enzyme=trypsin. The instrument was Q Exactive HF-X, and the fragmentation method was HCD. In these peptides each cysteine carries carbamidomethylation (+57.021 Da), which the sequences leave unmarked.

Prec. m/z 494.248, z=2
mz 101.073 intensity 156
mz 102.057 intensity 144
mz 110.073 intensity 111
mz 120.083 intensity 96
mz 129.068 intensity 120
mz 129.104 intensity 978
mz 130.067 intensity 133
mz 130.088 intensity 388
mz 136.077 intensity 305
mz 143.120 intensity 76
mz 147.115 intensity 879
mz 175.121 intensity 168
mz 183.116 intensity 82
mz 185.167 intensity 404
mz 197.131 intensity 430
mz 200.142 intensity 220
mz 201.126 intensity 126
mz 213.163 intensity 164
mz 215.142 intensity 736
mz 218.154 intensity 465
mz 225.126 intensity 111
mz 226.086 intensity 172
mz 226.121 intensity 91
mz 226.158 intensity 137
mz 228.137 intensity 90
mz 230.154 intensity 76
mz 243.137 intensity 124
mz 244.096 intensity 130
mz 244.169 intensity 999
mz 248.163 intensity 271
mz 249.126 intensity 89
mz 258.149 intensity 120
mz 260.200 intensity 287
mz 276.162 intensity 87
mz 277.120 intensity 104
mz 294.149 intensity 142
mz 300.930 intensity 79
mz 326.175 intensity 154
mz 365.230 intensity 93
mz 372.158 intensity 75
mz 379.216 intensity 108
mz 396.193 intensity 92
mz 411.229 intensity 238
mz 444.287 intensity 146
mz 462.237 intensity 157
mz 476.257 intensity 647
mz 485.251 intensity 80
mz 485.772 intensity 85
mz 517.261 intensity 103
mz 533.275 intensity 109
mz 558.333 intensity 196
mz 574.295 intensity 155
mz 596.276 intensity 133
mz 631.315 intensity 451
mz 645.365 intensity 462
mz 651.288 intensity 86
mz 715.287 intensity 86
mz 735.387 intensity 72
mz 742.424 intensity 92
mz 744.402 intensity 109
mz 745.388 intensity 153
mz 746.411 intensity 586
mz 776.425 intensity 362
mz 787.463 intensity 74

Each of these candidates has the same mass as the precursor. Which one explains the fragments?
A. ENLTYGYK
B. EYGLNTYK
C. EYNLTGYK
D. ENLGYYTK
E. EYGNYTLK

D = ENLGYYTK. Matched fragment ions of the b and y series: 4 for A, 2 for B, 1 for C, 7 for D and 2 for E.

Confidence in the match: 99%
Peak labels: 102.057 [a(1)]; 129.104 [y(1)-H2O]; 130.088 [y(1)-NH3]; 136.077 [Imm-Y]; 147.115 [y(1)]; 226.086 [b(2)-H2O]; 230.154 [y(2)-H2O]; 244.096 [b(2)]; 248.163 [y(2)]; 396.193 [b(4)-H2O]; 411.229 [y(3)]; 574.295 [y(4)]; 631.315 [y(5)]; 744.402 [y(6)]